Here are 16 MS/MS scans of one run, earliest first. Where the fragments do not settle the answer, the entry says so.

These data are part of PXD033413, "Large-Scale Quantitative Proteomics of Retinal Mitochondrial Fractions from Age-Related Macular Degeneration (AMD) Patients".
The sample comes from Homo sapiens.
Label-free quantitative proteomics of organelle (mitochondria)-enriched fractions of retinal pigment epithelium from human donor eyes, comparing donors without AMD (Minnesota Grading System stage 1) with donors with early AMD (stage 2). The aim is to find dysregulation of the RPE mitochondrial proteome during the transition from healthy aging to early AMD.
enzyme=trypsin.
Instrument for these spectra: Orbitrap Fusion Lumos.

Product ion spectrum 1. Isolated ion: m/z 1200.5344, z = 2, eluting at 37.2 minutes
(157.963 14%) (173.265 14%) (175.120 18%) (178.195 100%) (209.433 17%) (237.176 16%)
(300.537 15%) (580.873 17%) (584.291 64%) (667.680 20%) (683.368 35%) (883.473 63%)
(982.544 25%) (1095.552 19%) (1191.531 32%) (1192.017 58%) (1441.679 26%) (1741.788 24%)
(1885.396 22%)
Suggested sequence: QDDATGAGQDSENEVSLVSGHQR
Assignment confidence: 0.90
Other contenders: none close
Mods: none
Molecular formula: C94H150N32O42
Theoretical neutral mass: 2399.0585 Da
Precursor mass error: -1.8 ppm
Share of listed intensity explained: 58%
Bonds covered: 7 of 22
Source protein: Ankyrin-1 (ANK1, P16157)
Protein's organism: Homo sapiens
Order not fixed by the main ion series: Q1-A7, G8-D10, S11-E14, S16-L17, S19-Q22
Marked peaks: [(175.12, "y1"), (584.29, "y5"), (683.37, "y6"), (883.47, "y8"), (982.54, "y9"), (1441.68, "y13"), (1741.79, "y16"), (1191.53, "prec-H2O^2"), (1192.02, "prec-NH3^2")]

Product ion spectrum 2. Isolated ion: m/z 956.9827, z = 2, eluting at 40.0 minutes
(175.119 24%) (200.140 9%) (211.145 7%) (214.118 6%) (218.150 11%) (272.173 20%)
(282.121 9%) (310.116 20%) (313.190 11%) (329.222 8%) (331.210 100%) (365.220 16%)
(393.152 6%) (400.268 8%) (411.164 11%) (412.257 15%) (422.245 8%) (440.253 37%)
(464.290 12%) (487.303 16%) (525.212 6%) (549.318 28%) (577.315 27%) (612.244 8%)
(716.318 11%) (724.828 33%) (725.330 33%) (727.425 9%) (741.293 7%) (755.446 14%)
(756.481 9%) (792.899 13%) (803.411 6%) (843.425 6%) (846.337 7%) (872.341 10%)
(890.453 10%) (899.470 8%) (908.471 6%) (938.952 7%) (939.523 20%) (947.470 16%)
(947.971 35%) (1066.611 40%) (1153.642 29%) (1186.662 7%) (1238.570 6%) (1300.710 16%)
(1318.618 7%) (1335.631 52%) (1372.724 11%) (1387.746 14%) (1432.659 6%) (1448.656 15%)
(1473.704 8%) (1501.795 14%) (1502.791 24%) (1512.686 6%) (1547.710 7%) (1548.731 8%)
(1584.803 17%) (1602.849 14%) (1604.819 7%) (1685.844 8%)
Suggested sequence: QVTPDGESDEVGVIPSKR
Assignment confidence: 0.90
Other contenders: none close
Mods: none
Molecular formula: C80H133N23O31
Theoretical neutral mass: 1911.9538 Da
Precursor mass error: -1.5 ppm
Share of listed intensity explained: 16%
Bonds covered: 7 of 17
Source protein: Disks large homolog 1 (DLG1, Q12959)
Protein's organism: Homo sapiens
Order not fixed by the main ion series: Q1-V2, P4-D5, G6-E7, S8-V11, G12-I14, P15-K17
Marked peaks: [(175.12, "y1"), (487.30, "y4"), (756.48, "y7"), (1186.66, "y11"), (1372.72, "y13"), (1584.80, "y15"), (792.90, "y15^2"), (1685.84, "y16"), (843.43, "y16^2"), (200.14, "a2"), (947.97, "prec-H2O^2")]

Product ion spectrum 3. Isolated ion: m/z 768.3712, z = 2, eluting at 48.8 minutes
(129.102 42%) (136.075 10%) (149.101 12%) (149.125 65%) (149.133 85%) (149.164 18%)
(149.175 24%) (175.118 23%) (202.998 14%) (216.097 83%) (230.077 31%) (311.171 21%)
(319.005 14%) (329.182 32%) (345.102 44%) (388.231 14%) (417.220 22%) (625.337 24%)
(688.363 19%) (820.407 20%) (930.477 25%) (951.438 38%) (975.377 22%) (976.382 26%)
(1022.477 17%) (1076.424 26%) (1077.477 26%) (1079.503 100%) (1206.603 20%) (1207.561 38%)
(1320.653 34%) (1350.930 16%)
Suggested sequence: SQLQGAMQQFNQR
Assignment confidence: 0.99
Other contenders: none close
Mods: none
Molecular formula: C63H102N22O21S
Theoretical neutral mass: 1534.7311 Da
Precursor mass error: -2.1 ppm
Share of listed intensity explained: 43%
Bonds covered: 8 of 12
Source protein: E3 ubiquitin-protein ligase Itchy homolog (ITCH, Q96J02)
Protein's organism: Homo sapiens
Order not fixed by the main ion series: S1-Q2, Q8-F10, N11-Q12
Marked peaks: [(175.12, "y1"), (417.22, "y3"), (820.41, "y6"), (951.44, "y7"), (1022.48, "y8"), (1079.50, "y9"), (1207.56, "y10"), (1320.65, "y11"), (216.10, "b2"), (329.18, "b3"), (311.17, "b3-H2O")]

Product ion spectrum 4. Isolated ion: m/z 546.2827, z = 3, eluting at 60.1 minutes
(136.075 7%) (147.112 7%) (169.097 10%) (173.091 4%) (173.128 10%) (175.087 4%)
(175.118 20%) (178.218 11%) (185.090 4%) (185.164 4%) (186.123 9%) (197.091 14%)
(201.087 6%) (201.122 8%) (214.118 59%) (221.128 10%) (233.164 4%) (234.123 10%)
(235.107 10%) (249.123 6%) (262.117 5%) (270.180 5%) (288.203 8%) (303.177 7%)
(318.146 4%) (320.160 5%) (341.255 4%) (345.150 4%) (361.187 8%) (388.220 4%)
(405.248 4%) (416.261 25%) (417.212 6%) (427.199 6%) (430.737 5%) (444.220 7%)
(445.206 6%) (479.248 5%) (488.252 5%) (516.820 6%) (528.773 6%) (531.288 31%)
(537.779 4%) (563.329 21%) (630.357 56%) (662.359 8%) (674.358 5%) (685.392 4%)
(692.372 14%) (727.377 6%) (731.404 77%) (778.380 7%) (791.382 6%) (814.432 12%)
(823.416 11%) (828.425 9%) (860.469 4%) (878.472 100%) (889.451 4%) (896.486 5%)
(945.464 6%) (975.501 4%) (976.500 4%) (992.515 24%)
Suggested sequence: KLVSQEEMEFIQR
Assignment confidence: 0.99
Other contenders: none close
Mods: none
Molecular formula: C71H117N19O23S
Theoretical neutral mass: 1635.8290 Da
Precursor mass error: -1.7 ppm
Share of listed intensity explained: 17%
Bonds covered: 8 of 12
Source protein: Alpha-ketoglutarate dehydrogenase component 4 (KGD4, P82909)
Protein's organism: Homo sapiens
Order not fixed by the main ion series: K1-V3, S4-E6
Marked peaks: [(175.12, "y1"), (303.18, "y2"), (416.26, "y3"), (563.33, "y4"), (692.37, "y5"), (823.42, "y6"), (341.26, "b3"), (685.39, "b6"), (814.43, "b7"), (945.46, "b8"), (674.36, "y5-H2O")]
Further peaks fit a co-eluting peptide: VNFTVDQIR/2 at m/z 546.29, with b2 214.12, y2 288.20, b3 361.19, y4 531.29, y5 630.36, y6 731.40, y7 878.47, y8 992.52

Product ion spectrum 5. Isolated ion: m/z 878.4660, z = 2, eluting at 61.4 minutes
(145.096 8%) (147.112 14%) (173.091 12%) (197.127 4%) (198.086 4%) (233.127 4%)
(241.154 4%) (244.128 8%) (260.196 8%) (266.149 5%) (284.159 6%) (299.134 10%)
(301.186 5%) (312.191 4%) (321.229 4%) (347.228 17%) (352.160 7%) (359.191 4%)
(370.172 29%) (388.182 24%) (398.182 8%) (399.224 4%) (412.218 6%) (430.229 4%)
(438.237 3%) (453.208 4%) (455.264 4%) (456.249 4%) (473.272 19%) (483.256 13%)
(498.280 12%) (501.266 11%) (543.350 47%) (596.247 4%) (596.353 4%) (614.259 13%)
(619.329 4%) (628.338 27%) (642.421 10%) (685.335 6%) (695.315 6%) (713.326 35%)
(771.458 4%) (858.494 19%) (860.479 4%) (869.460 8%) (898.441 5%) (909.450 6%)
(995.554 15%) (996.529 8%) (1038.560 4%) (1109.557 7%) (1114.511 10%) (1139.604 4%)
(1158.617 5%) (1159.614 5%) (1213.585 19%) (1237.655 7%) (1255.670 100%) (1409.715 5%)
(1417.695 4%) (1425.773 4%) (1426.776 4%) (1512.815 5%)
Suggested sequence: TAASGIPYHSEVPVSLK
Assignment confidence: 0.99
Other contenders: none close
Mods: none
Molecular formula: C79H126N20O25
Theoretical neutral mass: 1754.9203 Da
Precursor mass error: -1.6 ppm
Share of listed intensity explained: 81%
Bonds covered: 14 of 16
Source protein: Spectrin beta chain, non-erythrocytic 1 (SPTBN1, Q01082)
Protein's organism: Homo sapiens
Order not fixed by the main ion series: T1-A2, P13-V14
Marked peaks: [(147.11, "y1"), (260.20, "y2"), (347.23, "y3"), (543.35, "y5"), (642.42, "y6"), (771.46, "y7"), (858.49, "y8"), (995.55, "y9"), (498.28, "y9^2"), (1158.62, "y10"), (1255.67, "y11"), (628.34, "y11^2"), (1425.77, "y13"), (1512.82, "y14"), (173.09, "b2"), (244.13, "b3"), (388.18, "b5"), (501.27, "b6"), (898.44, "b9"), (1114.51, "b11"), (1213.59, "b12"), (1409.72, "b14"), (1237.66, "y11-H2O"), (619.33, "y11-H2O^2"), (370.17, "b5-H2O"), (483.26, "b6-H2O"), (145.10, "a2"), (473.27, "a6"), (869.46, "prec-H2O^2"), (197.13, "internal VP"), (266.15, "internal PVS-H2O"), (284.16, "internal PVS"), (398.18, "internal PYH"), (453.21, "internal HSEV"), (614.26, "internal PYHSE"), (713.33, "internal PYHSEV"), (1159.61, "y10+i"), (1426.78, "y13+i")]

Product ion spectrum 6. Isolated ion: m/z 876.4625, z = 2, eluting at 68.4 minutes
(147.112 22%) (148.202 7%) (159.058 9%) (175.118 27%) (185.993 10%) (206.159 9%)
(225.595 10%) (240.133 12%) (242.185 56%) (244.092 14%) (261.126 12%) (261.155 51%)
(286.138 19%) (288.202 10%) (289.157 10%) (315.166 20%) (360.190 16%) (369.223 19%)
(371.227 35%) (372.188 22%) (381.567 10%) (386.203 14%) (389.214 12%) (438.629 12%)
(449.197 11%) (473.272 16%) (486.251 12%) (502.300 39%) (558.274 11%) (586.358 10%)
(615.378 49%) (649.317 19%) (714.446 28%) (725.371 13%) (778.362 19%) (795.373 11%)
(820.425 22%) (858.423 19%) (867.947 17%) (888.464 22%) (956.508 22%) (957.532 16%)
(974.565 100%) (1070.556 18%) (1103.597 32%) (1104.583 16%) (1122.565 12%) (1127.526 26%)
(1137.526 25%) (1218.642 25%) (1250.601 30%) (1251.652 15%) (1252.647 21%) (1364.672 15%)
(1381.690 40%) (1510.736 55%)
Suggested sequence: LKEYDEPYVLLQNK
Assignment confidence: 0.99
Other contenders: none close
Mods: none
Molecular formula: C81H126N18O25
Theoretical neutral mass: 1750.9142 Da
Precursor mass error: -2.1 ppm
Share of listed intensity explained: 59%
Bonds covered: 11 of 13
Source protein: ATP-binding cassette sub-family C member 4 (ABCC4, O15439)
Protein's organism: Homo sapiens
Order not fixed by the main ion series: L1-K2, P7-Y8
Marked peaks: [(147.11, "y1"), (261.16, "y2"), (389.21, "y3"), (502.30, "y4"), (615.38, "y5"), (714.45, "y6"), (974.57, "y8"), (1103.60, "y9"), (1218.64, "y10"), (1381.69, "y11"), (1510.74, "y12"), (242.19, "b2"), (371.23, "b3"), (649.32, "b5"), (778.36, "b6"), (1137.53, "b9"), (372.19, "y3-NH3"), (957.53, "y8-NH3"), (1364.67, "y11-NH3"), (867.95, "prec-NH3^2"), (360.19, "internal PYV"), (473.27, "internal PYVL"), (586.36, "internal PYVLL")]

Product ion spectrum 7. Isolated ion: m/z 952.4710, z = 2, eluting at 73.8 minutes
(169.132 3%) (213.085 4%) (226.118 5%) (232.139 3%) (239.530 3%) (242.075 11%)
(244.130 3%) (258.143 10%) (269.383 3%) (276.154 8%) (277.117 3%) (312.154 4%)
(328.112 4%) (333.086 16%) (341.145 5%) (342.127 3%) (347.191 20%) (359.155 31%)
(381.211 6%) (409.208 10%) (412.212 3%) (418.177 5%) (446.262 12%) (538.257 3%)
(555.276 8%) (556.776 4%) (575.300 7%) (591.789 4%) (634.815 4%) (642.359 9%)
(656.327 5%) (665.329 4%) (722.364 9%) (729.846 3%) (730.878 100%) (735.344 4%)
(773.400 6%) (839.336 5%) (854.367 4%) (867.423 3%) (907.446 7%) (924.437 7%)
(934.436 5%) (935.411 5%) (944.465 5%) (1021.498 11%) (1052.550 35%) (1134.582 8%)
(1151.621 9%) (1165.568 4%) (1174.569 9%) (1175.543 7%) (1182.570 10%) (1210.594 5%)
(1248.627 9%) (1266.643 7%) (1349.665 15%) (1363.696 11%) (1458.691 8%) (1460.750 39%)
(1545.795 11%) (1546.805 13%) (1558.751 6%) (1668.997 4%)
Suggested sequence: KDDPVTNLNNAFEVAEK
Assignment confidence: 0.99
Other contenders: none close
Mods: none
Molecular formula: C82H130N22O30
Theoretical neutral mass: 1902.9323 Da
Precursor mass error: -2.6 ppm
Share of listed intensity explained: 41%
Bonds covered: 12 of 16
Source protein: Alpha-actinin-4 (ACTN4, O43707)
Protein's organism: Homo sapiens
Order not fixed by the main ion series: K1-D2, P4-V5, N10-A11, E16-K17
Marked peaks: [(276.15, "y2"), (347.19, "y3"), (446.26, "y4"), (575.30, "y5"), (722.36, "y6"), (907.45, "y8"), (1021.50, "y9"), (1134.58, "y10"), (1248.63, "y11"), (1349.67, "y12"), (1545.80, "y14"), (773.40, "y14^2"), (244.13, "b2"), (359.16, "b3"), (555.28, "b5"), (656.33, "b6"), (1182.57, "b11"), (591.79, "b11^2"), (665.33, "b12^2"), (1458.69, "b13"), (729.85, "b13^2"), (258.14, "y2-H2O"), (226.12, "b2-H2O"), (341.15, "b3-H2O"), (342.13, "b3-NH3"), (538.26, "b5-NH3"), (1165.57, "b11-NH3"), (312.15, "internal DPV"), (328.11, "internal DDP"), (1546.81, "y14+i")]

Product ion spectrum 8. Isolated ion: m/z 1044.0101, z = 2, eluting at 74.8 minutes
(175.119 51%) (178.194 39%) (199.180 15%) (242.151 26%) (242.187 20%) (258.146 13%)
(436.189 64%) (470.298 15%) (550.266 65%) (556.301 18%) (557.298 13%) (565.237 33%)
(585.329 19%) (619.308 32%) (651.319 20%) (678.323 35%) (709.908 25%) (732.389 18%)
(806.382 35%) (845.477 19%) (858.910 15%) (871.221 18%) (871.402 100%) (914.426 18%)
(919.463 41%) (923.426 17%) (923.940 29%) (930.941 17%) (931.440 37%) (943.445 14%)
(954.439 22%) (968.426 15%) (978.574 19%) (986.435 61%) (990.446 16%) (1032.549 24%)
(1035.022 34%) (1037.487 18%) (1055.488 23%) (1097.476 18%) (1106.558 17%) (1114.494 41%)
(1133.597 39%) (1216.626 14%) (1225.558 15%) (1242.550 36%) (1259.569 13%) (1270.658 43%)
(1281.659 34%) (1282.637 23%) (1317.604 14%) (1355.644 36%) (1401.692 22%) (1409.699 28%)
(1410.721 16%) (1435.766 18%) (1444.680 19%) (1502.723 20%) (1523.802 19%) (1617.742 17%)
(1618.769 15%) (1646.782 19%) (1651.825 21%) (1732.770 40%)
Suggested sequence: LKEADEMHTLLQLEC[Carbamidomethyl]EK
Assignment confidence: 0.99
Other contenders: none close
Mods: carbamidomethylation on C15
Molecular formula: C88H147N23O31S2
Theoretical neutral mass: 2086.0075 Da
Precursor mass error: -0.9 ppm
Share of listed intensity explained: 36%
Bonds covered: 12 of 16
Source protein: Kinectin (KTN1, Q86UP2)
Protein's organism: Homo sapiens
Order not fixed by the main ion series: L1-K2, A4-D5, C15-K17
Marked peaks: [(436.19, "y3"), (565.24, "y4"), (678.32, "y5"), (806.38, "y6"), (919.46, "y7"), (1032.55, "y8"), (1133.60, "y9"), (1270.66, "y10"), (1401.69, "y11"), (858.91, "y14^2"), (923.43, "y15^2"), (242.19, "b2"), (557.30, "b5"), (954.44, "b8"), (1055.49, "b9"), (1281.66, "b11"), (1409.70, "b12"), (1651.83, "b14"), (258.15, "y2-H2O"), (914.43, "y15-H2O^2"), (1037.49, "b9-H2O"), (1035.02, "prec-H2O^2")]

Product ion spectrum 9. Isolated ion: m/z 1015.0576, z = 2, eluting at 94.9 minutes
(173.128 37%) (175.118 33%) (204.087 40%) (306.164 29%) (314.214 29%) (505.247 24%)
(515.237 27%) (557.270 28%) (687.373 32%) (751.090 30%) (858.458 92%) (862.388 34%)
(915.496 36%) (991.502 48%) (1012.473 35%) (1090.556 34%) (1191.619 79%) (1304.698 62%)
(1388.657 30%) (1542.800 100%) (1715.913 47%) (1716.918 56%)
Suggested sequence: SILPSNLLTVC[Carbamidomethyl]QEGTLKR
Assignment confidence: 0.90
Other contenders: none close
Mods: carbamidomethylation on C11
Molecular formula: C87H153N25O28S
Theoretical neutral mass: 2028.1038 Da
Precursor mass error: -1.5 ppm
Share of listed intensity explained: 51%
Bonds covered: 6 of 17
Source protein: Phosphatidylinositol 4-kinase alpha (PI4KA, P42356)
Protein's organism: Homo sapiens
Order not fixed by the main ion series: S1-L3, P4-L7, C11-K17
Marked peaks: [(175.12, "y1"), (991.50, "y8"), (1090.56, "y9"), (1191.62, "y10"), (1304.70, "y11"), (1715.91, "y15"), (858.46, "y15^2"), (173.13, "a2"), (1716.92, "y15+i")]

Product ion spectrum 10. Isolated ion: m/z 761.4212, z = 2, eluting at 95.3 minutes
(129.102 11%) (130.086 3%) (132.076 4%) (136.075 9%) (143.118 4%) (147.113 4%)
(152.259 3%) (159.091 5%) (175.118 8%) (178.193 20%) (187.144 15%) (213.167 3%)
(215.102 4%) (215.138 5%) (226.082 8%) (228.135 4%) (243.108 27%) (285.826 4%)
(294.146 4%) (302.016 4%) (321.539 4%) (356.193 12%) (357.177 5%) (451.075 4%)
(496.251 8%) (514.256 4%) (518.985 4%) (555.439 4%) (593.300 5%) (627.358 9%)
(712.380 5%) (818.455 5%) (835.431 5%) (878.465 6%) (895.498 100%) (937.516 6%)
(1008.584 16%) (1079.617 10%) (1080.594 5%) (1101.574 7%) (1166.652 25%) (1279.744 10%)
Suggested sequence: NQLSALPPELGNLR
Assignment confidence: 0.90
Other contenders: none close
Mods: none
Molecular formula: C66H112N20O21
Theoretical neutral mass: 1520.8311 Da
Precursor mass error: -2.1 ppm
Share of listed intensity explained: 58%
Bonds covered: 6 of 13
Source protein: Protein scribble homolog (SCRIB, Q14160)
Protein's organism: Homo sapiens
Order not fixed by the main ion series: N1-Q2, P7-L13
Marked peaks: [(175.12, "y1"), (895.50, "y8"), (1008.58, "y9"), (1079.62, "y10"), (1166.65, "y11"), (1279.74, "y12"), (243.11, "b2"), (356.19, "b3"), (514.26, "b5"), (878.47, "y8-NH3"), (226.08, "b2-NH3"), (496.25, "b5-H2O"), (228.14, "internal NL")]

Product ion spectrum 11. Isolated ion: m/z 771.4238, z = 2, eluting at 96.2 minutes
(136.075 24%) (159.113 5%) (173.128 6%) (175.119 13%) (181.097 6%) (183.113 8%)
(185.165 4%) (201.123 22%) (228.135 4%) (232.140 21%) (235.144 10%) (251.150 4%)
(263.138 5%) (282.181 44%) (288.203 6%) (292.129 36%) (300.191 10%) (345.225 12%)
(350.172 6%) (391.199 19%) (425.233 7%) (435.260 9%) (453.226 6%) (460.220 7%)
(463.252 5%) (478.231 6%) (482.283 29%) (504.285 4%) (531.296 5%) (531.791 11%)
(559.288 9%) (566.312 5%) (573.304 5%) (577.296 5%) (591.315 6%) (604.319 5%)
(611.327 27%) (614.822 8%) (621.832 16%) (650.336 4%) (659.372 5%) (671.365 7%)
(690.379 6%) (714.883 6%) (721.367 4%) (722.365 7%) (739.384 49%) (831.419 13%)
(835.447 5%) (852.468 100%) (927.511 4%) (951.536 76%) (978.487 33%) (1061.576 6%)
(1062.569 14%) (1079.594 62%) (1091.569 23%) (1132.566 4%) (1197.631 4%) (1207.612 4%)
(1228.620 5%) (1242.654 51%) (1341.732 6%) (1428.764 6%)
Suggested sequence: ISVYQVLQEHLGR
Assignment confidence: 0.99
Other contenders: none close
Mods: none
Molecular formula: C69H112N20O20
Theoretical neutral mass: 1540.8362 Da
Precursor mass error: -2.0 ppm
Share of listed intensity explained: 82%
Bonds covered: 12 of 12
Source protein: Bone morphogenetic protein 7 (BMP7, P18075)
Protein's organism: Homo sapiens
Order not fixed by the main ion series: none
Marked peaks: [(175.12, "y1"), (232.14, "y2"), (345.23, "y3"), (482.28, "y4"), (611.33, "y5"), (739.38, "y6"), (852.47, "y7"), (951.54, "y8"), (1079.59, "y9"), (1242.65, "y10"), (621.83, "y10^2"), (1341.73, "y11"), (671.37, "y11^2"), (1428.76, "y12"), (714.88, "y12^2"), (201.12, "b2"), (300.19, "b3"), (463.25, "b4"), (591.32, "b5"), (690.38, "b6"), (1197.63, "b10"), (721.37, "y6-H2O"), (835.45, "y7-NH3"), (1061.58, "y9-H2O"), (1062.57, "y9-NH3"), (531.30, "y9-H2O^2"), (531.79, "y9-NH3^2"), (183.11, "b2-H2O"), (282.18, "b3-H2O"), (573.30, "b5-H2O"), (173.13, "a2"), (435.26, "a4"), (228.14, "internal QV"), (235.14, "internal VY-CO"), (251.15, "internal HL"), (263.14, "internal VY"), (292.13, "internal YQ"), (350.17, "internal SVY"), (391.20, "internal VYQ"), (478.23, "internal SVYQ"), (504.29, "internal YQVL"), (136.08, "imm(Y)")]

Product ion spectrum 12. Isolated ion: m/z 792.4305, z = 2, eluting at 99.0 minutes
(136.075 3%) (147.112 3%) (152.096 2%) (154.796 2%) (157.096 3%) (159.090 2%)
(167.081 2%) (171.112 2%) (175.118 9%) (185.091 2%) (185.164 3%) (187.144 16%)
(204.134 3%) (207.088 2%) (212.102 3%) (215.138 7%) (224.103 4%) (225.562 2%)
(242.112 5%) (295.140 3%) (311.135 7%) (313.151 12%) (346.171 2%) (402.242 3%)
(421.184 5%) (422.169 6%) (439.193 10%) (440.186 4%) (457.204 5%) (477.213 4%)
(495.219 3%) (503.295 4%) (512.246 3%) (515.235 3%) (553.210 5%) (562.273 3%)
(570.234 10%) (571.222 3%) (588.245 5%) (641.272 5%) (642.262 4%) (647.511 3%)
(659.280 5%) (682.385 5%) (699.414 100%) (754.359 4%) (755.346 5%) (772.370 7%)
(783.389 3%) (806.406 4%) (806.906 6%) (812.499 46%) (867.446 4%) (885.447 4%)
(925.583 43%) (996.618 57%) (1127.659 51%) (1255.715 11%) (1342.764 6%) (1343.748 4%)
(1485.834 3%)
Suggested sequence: SGPSQMALLPVTNIR
Assignment confidence: 0.99
Other contenders: none close
Mods: none
Molecular formula: C68H118N20O21S
Theoretical neutral mass: 1582.8501 Da
Precursor mass error: -2.3 ppm
Share of listed intensity explained: 80%
Bonds covered: 10 of 14
Source protein: Myelin regulatory factor (MYRF, Q9Y2G1)
Protein's organism: Homo sapiens
Order not fixed by the main ion series: S1-P3, P10-V11, N13-I14
Marked peaks: [(175.12, "y1"), (402.24, "y3"), (503.30, "y4"), (699.41, "y6"), (812.50, "y7"), (925.58, "y8"), (996.62, "y9"), (1127.66, "y10"), (1255.72, "y11"), (1342.76, "y12"), (242.11, "b3"), (457.20, "b5"), (588.25, "b6"), (659.28, "b7"), (772.37, "b8"), (885.45, "b9"), (682.39, "y6-NH3"), (224.10, "b3-H2O"), (311.14, "b4-H2O"), (439.19, "b5-H2O"), (570.23, "b6-H2O"), (571.22, "b6-NH3"), (641.27, "b7-H2O"), (642.26, "b7-NH3"), (754.36, "b8-H2O"), (755.35, "b8-NH3"), (867.45, "b9-H2O"), (157.10, "internal PS-CO"), (167.08, "internal PS-H2O"), (185.09, "internal PS"), (295.14, "internal PSQ-H2O"), (313.15, "internal PSQ")]

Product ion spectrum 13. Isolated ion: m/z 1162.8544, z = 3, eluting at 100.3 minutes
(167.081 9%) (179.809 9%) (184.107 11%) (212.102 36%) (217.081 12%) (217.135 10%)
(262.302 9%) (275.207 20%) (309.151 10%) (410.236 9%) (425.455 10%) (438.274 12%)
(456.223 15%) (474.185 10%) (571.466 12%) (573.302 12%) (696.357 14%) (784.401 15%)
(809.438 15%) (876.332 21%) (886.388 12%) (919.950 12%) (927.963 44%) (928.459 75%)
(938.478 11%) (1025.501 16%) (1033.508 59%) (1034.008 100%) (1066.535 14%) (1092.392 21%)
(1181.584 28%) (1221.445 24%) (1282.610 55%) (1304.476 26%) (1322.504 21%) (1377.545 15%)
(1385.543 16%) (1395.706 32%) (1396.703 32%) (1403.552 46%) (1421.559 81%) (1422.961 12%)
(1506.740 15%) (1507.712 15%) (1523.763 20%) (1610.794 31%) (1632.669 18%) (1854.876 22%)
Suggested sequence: GDEDTKDDSEETVPNPFSQLTDQELEEYKK
Assignment confidence: 0.99
Other contenders: none close
Mods: none
Molecular formula: C147H224N36O62
Theoretical neutral mass: 3485.5482 Da
Precursor mass error: -2.0 ppm
Share of listed intensity explained: 83%
Bonds covered: 17 of 29
Source protein: Beta-adducin (ADD2, P35612)
Protein's organism: Homo sapiens
Order not fixed by the main ion series: G1-D8, S9-E10, P14-N15, P16-F17
Marked peaks: [(275.21, "y2"), (438.27, "y3"), (696.36, "y5"), (809.44, "y6"), (938.48, "y7"), (1066.54, "y8"), (1181.58, "y9"), (1282.61, "y10"), (1395.71, "y11"), (1523.76, "y12"), (1610.79, "y13"), (1854.88, "y15"), (927.96, "y15^2"), (1033.51, "y17^2"), (876.33, "b8"), (1092.39, "b10"), (1221.45, "b11"), (1322.50, "b12"), (1421.56, "b13"), (1632.67, "b15"), (1506.74, "y12-NH3"), (1304.48, "b12-H2O"), (1403.55, "b13-H2O"), (184.11, "internal PN-CO"), (212.10, "internal PN"), (217.08, "internal DT"), (456.22, "internal PNPF"), (474.19, "internal TDQE"), (573.30, "internal PFSQL"), (928.46, "y15^2+i"), (1034.01, "y17^2+i"), (1396.70, "y11+i")]

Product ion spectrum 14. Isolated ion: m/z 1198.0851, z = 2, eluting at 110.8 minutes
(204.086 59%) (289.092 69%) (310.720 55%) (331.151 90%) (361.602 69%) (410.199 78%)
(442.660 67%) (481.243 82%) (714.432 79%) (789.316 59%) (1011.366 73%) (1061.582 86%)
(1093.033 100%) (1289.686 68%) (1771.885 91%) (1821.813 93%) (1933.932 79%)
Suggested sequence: [Acetyl]-AAAGPAAGPTGPEPM[Oxidation]PSYAQLVQR
Assignment confidence: 0.60
Other contenders: none close
Marked peaks: [(714.43, "y6"), (1061.58, "y9"), (410.20, "b5"), (481.24, "b6")]

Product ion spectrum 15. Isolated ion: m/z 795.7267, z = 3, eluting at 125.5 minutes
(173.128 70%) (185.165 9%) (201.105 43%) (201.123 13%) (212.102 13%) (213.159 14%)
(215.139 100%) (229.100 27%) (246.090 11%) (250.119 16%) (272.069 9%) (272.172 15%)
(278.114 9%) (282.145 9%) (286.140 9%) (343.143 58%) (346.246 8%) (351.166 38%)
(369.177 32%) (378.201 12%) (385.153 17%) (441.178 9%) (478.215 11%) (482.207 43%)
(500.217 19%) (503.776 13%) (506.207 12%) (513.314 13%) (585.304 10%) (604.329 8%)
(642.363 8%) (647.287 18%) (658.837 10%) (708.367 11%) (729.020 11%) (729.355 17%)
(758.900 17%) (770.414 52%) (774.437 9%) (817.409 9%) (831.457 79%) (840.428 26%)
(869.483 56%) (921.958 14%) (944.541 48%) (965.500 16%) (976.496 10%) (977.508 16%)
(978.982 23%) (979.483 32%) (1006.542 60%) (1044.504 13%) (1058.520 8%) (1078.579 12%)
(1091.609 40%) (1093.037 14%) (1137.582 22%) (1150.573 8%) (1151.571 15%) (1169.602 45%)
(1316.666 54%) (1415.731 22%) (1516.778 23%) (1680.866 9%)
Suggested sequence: SLPMNYYTVFYHVQEQLPR
Assignment confidence: 0.99
Other contenders: none close
Mods: none
Molecular formula: C111H161N27O30S
Theoretical neutral mass: 2384.1623 Da
Precursor mass error: -1.7 ppm
Share of listed intensity explained: 48%
Bonds covered: 15 of 18
Source protein: 2-hydroxyacyl-CoA lyase 1 (HACL1, Q9UJ83)
Protein's organism: Homo sapiens
Order not fixed by the main ion series: S1-L2, Q16-L17, P18-R19
Marked peaks: [(272.17, "y2"), (513.31, "y4"), (642.36, "y5"), (770.41, "y6"), (869.48, "y7"), (1006.54, "y8"), (503.78, "y8^2"), (1169.60, "y9"), (585.30, "y9^2"), (1316.67, "y10"), (658.84, "y10^2"), (1415.73, "y11"), (708.37, "y11^2"), (1516.78, "y12"), (758.90, "y12^2"), (840.43, "y13^2"), (921.96, "y14^2"), (978.98, "y15^2"), (1044.50, "y16^2"), (1093.04, "y17^2"), (729.02, "y17^3"), (201.12, "b2"), (173.13, "a2"), (343.14, "internal PMN"), (441.18, "internal NYY"), (506.21, "internal PMNY"), (729.36, "y17^3+i"), (979.48, "y15^2+i")]

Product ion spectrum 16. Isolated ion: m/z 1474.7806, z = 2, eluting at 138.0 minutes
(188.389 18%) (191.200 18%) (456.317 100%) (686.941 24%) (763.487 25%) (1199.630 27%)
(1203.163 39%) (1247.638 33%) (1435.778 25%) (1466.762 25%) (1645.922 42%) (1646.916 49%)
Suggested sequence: TGASIDAVTESGLTPLHVASFMGHLPIVK
Assignment confidence: 0.60
Other contenders: none close
Marked peaks: [(456.32, "y4"), (763.49, "y7"), (1435.78, "y13"), (1645.92, "y15"), (1646.92, "y15+i")]